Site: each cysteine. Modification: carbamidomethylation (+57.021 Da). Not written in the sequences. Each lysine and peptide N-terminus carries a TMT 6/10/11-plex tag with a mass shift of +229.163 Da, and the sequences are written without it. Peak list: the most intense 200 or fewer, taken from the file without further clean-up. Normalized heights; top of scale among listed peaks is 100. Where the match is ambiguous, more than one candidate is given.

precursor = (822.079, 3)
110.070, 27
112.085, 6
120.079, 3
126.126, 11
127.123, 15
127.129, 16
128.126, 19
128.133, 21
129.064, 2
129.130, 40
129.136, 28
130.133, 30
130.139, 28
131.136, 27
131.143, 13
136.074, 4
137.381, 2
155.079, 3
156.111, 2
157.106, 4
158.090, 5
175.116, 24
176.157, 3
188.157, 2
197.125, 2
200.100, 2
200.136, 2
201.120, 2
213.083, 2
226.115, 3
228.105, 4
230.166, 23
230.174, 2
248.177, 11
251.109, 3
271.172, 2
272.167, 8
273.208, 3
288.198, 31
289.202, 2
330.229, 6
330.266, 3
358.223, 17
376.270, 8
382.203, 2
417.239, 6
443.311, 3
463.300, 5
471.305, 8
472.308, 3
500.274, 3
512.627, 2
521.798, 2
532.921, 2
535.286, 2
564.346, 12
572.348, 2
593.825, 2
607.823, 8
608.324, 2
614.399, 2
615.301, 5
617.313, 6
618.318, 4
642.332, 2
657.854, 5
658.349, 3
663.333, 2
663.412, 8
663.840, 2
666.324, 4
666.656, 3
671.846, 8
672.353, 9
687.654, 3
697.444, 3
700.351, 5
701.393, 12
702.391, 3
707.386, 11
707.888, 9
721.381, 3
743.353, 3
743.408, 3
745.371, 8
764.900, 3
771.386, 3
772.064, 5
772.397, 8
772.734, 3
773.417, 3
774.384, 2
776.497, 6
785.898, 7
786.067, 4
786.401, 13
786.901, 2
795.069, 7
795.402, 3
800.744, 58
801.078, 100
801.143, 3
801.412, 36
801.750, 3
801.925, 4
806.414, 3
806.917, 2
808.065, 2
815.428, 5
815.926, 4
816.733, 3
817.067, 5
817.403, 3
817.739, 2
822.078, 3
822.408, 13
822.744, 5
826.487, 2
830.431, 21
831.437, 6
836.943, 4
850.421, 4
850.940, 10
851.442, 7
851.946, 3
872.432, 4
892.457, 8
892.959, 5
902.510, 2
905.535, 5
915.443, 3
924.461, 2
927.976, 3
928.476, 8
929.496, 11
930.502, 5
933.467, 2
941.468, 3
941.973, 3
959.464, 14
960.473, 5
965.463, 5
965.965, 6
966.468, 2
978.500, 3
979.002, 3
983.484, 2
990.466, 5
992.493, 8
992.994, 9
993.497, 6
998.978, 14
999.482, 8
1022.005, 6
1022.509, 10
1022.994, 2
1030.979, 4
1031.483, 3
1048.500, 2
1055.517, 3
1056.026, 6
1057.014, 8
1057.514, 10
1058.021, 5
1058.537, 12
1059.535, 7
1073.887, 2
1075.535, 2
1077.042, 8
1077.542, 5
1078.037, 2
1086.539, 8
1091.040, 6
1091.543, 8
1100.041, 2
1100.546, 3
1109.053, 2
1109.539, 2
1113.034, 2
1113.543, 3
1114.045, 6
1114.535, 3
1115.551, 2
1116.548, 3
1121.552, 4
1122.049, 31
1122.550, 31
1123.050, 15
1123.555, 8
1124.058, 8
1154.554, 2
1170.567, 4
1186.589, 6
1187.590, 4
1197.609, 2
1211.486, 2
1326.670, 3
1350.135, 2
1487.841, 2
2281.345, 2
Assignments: 801.078: prec-CH4SO+++ iso1; 800.744: prec-CH4SO+++; 129.130: reporter ion; 801.412: prec-CH4SO+++ iso2; 288.198: y2; 130.133: reporter ion; 129.136: reporter ion; 130.139: reporter ion; 131.136: reporter ion; 175.116: y1; 230.166: whole tag; 128.133: reporter ion; 830.431: b5; 128.126: reporter ion; 358.223: b1; 127.129: reporter ion; 127.123: reporter ion; 959.464: y9-CH4SO; 131.143: reporter ion; 1058.537: b7; 701.393: b4; 929.496: b6; 126.126: reporter ion; 850.940: b13++; 672.353: b9++ iso1; 671.846: b9++; 471.305: b2; 607.823: b8++; 851.442: b13++ iso1; 1059.535: b7 iso1; 1186.589: y11-CH4SO; 417.239: y3; 617.313: y5; 831.437: b5 iso1; 112.085: imm. R-NH3; 330.229: a1; 930.502: b6 iso1; 700.351: y6-CH4SO; 815.428: b12++; 960.473: y9-CH4SO iso1; 158.090: y1-NH3; 872.432: y8-CH4SO; 815.926: b12++ iso1; 157.106: y1-H2O; 1187.590: y11-CH4SO iso1; 618.318: y5 iso1; 801.750: prec-CH4SO+++ iso3; 764.900: b11++; 771.386: y7-CH4SO; 721.381: b10++; 472.308: b2 iso1; 822.078: prec+++; 702.391: b4 iso1; 806.414: b12-H2O++; 443.311: a2; 851.946: b13++ iso2; 608.324: b8++ iso1; 1197.609: b8-NH3; 289.202: y2 iso1; 572.348: b3; 663.333: b9-NH3++; 271.172: y2-NH3; 806.917: b12-H2O++ iso1; 924.461: b14++; 663.840: b9-NH3++ iso1
Match: QITEEVERQVSTAM(+15.99)AEEIR
Confidence in the match: 99%
Modified residues: oxidation on M14; Elemental formula: C99[13C]4H175N28[15N]O38S; Calculated mass: 2463.2478 Da; Protein: Mitofusin-2 (Mfn2, Q80U63); Location: 421-439; Protein's organism: Mus musculus; Neutral mass: 2463.215 Da; Order not shown by the fragments: A15-E16

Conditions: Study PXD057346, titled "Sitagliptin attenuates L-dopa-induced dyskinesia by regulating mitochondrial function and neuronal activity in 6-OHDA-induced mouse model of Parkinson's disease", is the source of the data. The sample was prepared from Mus musculus. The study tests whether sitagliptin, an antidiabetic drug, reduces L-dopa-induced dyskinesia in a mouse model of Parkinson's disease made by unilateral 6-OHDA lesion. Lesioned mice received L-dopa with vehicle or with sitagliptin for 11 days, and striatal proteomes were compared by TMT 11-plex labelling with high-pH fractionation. The sample: run type: fraction series; material: striatum; mixed conditions: vehicle + L-dopa and sitagliptin + L-dopa; fraction: fraction 11. Protease: trypsin. MS instrument: Orbitrap Exploris 240 | fragmentation: HCD.